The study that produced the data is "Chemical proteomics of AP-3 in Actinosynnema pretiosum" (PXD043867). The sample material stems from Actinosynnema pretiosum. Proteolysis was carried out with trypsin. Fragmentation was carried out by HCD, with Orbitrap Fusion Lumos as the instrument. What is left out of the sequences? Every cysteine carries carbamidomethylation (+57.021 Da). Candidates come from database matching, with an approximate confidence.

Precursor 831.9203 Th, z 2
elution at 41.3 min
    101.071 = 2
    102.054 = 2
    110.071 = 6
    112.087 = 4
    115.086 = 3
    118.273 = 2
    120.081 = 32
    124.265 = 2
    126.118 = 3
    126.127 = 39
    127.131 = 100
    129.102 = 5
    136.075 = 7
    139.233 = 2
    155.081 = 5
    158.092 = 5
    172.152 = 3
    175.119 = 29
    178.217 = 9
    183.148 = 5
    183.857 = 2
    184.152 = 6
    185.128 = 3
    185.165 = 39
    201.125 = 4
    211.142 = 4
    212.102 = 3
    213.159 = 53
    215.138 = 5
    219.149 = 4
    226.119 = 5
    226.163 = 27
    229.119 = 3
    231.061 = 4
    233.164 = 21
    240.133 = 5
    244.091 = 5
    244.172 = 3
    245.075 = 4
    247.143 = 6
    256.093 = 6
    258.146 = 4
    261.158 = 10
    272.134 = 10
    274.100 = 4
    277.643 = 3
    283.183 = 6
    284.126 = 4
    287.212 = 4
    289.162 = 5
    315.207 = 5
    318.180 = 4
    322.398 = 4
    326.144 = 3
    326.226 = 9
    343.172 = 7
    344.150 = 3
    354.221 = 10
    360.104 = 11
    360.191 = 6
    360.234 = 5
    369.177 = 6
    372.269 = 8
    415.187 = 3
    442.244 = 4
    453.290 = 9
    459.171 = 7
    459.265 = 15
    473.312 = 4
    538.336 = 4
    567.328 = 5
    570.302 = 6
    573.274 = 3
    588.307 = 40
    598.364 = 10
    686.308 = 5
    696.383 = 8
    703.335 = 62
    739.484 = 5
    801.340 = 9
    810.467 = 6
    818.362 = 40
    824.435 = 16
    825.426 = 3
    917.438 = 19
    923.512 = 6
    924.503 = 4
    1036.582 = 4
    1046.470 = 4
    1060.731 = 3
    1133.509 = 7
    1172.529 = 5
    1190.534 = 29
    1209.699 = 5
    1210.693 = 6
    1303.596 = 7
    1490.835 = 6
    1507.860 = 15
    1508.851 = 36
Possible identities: {"IVFLGSEVN[Deamidated]DEVANR": "99%"}
PTMs: deamidation on N9 | Formula: C72H115N19O26 | Calculated mass: 1661.8261 Da | Precursor error: -0.0 ppm | Explained intensity: 52% | Protein match: ATP-dependent Clp protease proteolytic subunit (clpP, A0AA45R7P1) | Position in protein: 22-36 | Neutral mass: 1661.826 Da
Peak assignments: {"703.34": "y6", "213.16": "b2", "588.31": "y5", "818.36": "y7", "185.17": "a2", "120.08": "Imm-F", "1190.53": "y11", "175.12": "y1", "233.16": "int(FL-CO)", "917.44": "y8", "459.27": "y4", "360.10": "int(N[Deamidated]DE)", "272.13": "y2-NH3", "261.16": "int(FL)", "801.34": "y7-NH3", "1133.51": "y10", "343.17": "y3-NH3", "1303.60": "y12", "459.17": "int(EVN[Deamidated]D)", "247.14": "int(VF)", "570.30": "y5-H2O", "686.31": "y6-NH3", "289.16": "y2", "158.09": "y1-NH3", "1172.53": "y11-H2O", "360.23": "b3", "240.13": "int(LGS-H2O)", "442.24": "y4-NH3", "231.06": "int(N[Deamidated]D)", "1046.47": "y9", "245.08": "int(DE)", "318.18": "int(FLG)", "258.15": "int(LGS)", "473.31": "b4", "112.09": "Imm-R-NH3", "219.15": "int(VF-CO)", "201.13": "int(EV-CO)", "229.12": "int(EV)", "102.05": "Imm-E"}